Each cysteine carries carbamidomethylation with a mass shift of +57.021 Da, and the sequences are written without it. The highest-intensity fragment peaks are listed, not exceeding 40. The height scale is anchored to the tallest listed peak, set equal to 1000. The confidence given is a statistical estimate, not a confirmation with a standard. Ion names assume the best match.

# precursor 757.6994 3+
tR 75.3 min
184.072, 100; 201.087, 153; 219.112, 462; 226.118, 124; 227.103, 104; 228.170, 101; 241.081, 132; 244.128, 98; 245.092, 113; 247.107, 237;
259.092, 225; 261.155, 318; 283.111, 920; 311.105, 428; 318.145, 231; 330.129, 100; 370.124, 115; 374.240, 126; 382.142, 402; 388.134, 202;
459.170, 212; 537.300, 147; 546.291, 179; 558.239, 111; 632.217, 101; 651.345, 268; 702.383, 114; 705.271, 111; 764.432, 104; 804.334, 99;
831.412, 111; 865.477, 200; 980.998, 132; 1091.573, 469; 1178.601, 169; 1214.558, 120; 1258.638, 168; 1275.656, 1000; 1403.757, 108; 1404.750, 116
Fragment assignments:
y(2) +NK: 261.155
y(3) +L: 374.240
y(4) +Y: 537.300
y(5) +N: 651.345
y(6) +I: 764.432
y(7) +T: 865.477
y(9) +PE: 1091.573
y(9)++: 546.291
y(10) +S: 1178.601
y(11) +P: 1275.656
y(12) +K: 1403.757
y(12)++: 702.383
y(17)++: 980.998
b(2) +M(ox)Y: 311.105
b(3) +A: 382.142
y(2)-NH3: 244.128
y(11)-NH3: 1258.638
b(2)-CH4SO: 247.107
b(3)-CH4SO: 318.145
b(6)-CH4SO: 705.271
a(2): 283.111
int AE: 201.087
int PE: 227.103
int VK: 228.170
int EE-H2O: 241.081
int EE: 259.092
int AEE: 330.129
int EEE-H2O: 370.124
int EEE: 388.134
int AEEE: 459.170
y(12) 13C: 1404.750
Call: M(ox)YAEEEVKPSPETINYLNK, 99%
PTMs: oxidation on M1 | Theoretical neutral mass: 2270.0777 Da | Intensity explained: 85% | From protein: LRPPRC (MEDL_48051, A0A8S3TNW7) | Species: Mytilus edulis | Neutral mass: 2270.076 Da | Residues the ladder does not order: M1-Y2, E4-V7, P11-E12, N18-K19

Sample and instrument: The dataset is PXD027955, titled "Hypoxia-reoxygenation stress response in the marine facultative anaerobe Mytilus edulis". Source species: Mytilus edulis. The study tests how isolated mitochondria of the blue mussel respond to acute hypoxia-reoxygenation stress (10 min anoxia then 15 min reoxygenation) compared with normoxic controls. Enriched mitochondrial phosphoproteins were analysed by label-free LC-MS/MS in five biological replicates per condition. Conditions of this sample: material: digestive gland mitochondria; extract: phosphoprotein enrichment; treatment: normoxic control. Digestion protease: trypsin. Instrument used: Q Exactive.